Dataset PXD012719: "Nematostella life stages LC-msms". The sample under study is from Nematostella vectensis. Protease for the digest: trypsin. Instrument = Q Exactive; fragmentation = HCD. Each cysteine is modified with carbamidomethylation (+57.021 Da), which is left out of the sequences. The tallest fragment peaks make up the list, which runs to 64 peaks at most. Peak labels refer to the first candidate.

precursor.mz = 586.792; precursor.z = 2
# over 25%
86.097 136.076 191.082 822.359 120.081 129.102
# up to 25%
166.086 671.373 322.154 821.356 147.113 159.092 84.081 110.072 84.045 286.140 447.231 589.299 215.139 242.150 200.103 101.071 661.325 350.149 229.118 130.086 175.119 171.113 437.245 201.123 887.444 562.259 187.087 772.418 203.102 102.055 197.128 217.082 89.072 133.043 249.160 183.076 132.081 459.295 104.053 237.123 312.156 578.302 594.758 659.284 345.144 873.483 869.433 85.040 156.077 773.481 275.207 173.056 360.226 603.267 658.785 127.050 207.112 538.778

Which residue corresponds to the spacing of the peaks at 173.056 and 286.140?
The match is leucine or isoleucine (L/I): gap 113.084, residue mass 113.084.

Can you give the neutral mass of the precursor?
Applying (m/z − 1.00728) × 2 yields 1171.569 Da.

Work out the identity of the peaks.
84.081 [imm(K-NH3)]; 86.097 [imm(L/I)]; 129.102 [y1-H2O]; 130.086 [y1-NH3]; 147.113 [y1]; 173.056 [b2]; 286.140 [b3]; 312.156 [int. PDV]; 360.226 [y3]; 459.295 [y4]; 671.373 [y6]; 772.418 [y7]; 869.433 [y8-H2O]; 887.444 [y8]

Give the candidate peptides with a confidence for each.
GDIDTPDVNVK (confidence 0.99)

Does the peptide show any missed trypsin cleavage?
No, none.